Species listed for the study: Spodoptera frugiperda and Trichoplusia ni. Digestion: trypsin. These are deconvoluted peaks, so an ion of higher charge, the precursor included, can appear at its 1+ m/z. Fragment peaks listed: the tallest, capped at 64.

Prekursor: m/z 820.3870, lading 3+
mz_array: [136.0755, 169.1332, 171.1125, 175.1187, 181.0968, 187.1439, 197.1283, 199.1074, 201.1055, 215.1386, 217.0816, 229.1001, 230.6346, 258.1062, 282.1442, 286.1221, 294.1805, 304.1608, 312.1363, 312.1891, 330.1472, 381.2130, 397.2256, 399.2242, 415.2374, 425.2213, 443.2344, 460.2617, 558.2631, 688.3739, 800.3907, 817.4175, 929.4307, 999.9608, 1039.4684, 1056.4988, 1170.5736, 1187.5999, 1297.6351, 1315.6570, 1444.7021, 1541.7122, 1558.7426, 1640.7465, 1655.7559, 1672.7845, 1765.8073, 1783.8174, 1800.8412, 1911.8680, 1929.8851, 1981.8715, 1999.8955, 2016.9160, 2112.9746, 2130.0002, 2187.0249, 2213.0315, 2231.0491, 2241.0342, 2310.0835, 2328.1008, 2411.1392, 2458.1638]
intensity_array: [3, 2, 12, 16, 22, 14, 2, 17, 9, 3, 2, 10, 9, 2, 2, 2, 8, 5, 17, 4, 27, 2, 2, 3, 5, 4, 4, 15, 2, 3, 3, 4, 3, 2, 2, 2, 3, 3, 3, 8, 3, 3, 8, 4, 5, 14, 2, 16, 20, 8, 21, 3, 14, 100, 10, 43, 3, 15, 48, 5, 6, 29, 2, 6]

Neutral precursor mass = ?
Result 2458.139 Da; calc: (m/z − 1.00728) × 3.

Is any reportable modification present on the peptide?
No, nothing to report.

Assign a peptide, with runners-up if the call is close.
MPTISEQNNEQLQEELDRER - near certain

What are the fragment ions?
y16 = 2016.9160, y18 = 2231.0491, y17 = 2130.0002, y19 = 2328.1008, b3 = 330.1472, PT-H2O internal = 181.0968, y15 = 1929.8851, y14 = 1800.8412, PT internal = 199.1074, b3-H2O = 312.1363, y1 = 175.1187, y14-NH3 = 1783.8174, y3 = 460.2617, y18-H2O = 2213.0315, y13 = 1672.7845, b17 = 1999.8955, TI-CO internal = 187.1439, PT-CO internal = 171.1125, y17-NH3 = 2112.9746, b2 = 229.1001, a2 = 201.1055, y3(2+) = 230.6346, PTI-H2O internal = 294.1805, y15-H2O = 1911.8680, y10 = 1315.6570, y12 = 1558.7426, y19-H2O = 2310.0835, y13-NH3 = 1655.7559, y2 = 304.1608, a4 = 415.2374, PTI internal = 312.1891, b4 = 443.2344, y6 = 817.4175, b4-H2O = 425.2213, y11 = 1444.7021, y7-NH3 = 929.4307, TI internal = 215.1386, y12-NH3 = 1541.7122, y5 = 688.3739, b17-H2O = 1981.8715, y10-H2O = 1297.6351, PTIS internal = 399.2242, y6-NH3 = 800.3907, y9 = 1187.5999, y9-NH3 = 1170.5736, y4-NH3 = 558.2631, TI-H2O internal = 197.1283, SE internal = 217.0816, EQ internal = 258.1062, y16-H2O(2+) = 999.9608, y8-H2O = 1056.4988